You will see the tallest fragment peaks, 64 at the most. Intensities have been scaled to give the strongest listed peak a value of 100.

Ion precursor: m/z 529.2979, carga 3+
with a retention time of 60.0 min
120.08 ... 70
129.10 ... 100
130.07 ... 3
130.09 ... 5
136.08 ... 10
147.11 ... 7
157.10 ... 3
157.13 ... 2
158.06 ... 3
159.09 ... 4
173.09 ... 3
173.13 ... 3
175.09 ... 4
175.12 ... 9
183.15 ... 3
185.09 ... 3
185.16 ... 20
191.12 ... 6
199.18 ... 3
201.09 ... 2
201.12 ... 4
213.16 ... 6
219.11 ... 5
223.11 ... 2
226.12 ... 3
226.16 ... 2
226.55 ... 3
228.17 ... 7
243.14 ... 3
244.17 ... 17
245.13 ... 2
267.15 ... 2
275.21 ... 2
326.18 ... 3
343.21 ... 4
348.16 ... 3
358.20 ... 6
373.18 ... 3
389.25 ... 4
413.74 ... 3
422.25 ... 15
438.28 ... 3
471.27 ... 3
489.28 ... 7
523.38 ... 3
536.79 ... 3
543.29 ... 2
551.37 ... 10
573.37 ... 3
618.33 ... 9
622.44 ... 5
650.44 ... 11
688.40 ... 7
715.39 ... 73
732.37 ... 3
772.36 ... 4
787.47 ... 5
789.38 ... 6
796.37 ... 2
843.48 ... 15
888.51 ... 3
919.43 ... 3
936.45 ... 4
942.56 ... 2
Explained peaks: 175.12 y_1, 489.28 y_5, 732.37 y_7, 789.38 y_8, 936.45 y_9, 715.39 y_14^2, 438.28 b_4, 551.37 b_5, 650.44 b_6, 471.27 y_5-18, 772.36 y_8-17, 919.43 y_9-17, 622.44 a_6, 120.08 imm F
Proposed peptide: RPLALVFGNEGSGIR
Chance of being right: 0.99
PTMs: none
Formula: C70H116N22O20
Calculated mass: 1584.8736 Da
Error: -1.1 ppm
Protein: rRNA methylase, putative, group 3 (Ferpe_1280, H9UCW7)
Residues: 178-192
Species: Fervidobacterium pennivorans
Residues the ladder does not order: P2-A4, N9-E10, G11-I14

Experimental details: The sample is from Fervidobacterium pennivorans DSM 9078. Sample conditions: strain: DSM 9078; genome: CP003260. Protein cleavage by trypsin. Instrument of acquisition: Orbitrap Exploris 480.